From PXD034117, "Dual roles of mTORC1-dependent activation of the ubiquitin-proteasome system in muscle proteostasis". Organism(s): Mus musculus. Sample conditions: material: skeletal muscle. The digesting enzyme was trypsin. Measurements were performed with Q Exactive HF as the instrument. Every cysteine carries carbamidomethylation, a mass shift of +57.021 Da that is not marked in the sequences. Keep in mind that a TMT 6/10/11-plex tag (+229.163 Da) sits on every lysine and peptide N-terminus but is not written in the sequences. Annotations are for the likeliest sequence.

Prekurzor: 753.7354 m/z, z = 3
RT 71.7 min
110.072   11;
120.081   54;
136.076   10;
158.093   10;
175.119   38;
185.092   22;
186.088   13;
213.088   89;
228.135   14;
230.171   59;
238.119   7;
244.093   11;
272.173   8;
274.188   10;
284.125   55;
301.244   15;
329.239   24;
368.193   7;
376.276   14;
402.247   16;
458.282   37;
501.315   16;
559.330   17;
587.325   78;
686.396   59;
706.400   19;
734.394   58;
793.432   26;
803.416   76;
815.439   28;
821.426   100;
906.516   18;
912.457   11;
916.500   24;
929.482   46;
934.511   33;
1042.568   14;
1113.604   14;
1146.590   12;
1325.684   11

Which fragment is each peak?
175.119,y1 +R
274.188,y2 +V
402.247,y3 +Q
501.315,y4 +V
686.396,y6 +GQ
815.439,y7 +E
929.482,y8 +N
1042.568,y9 +L
1113.604,y10 +A
1325.684,y12 +PD
329.239,b1 +V
458.282,b2 +E
587.325,b3 +E
734.394,b4 +F
821.426,b5 +S
934.511,b6 +L
1146.590,b8 +PD
158.093,y1-NH3
912.457,y8-NH3
803.416,b5-H2O
916.500,b6-H2O
301.244,a1
559.330,a3
706.400,a4
793.432,a5
906.516,a6
185.092,internal PD-CO
186.088,internal GQ
213.088,internal PD
228.135,internal LN
244.093,internal NE
284.125,internal PDA
120.081,imm(F)
230.171,tag ion

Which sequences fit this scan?
VEEFSLPDALNEGQVQVR (almost certain, 99%)

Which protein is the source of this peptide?
Prostaglandin reductase 2 (Ptgr2, Q8VDQ1), residues 25 to 42.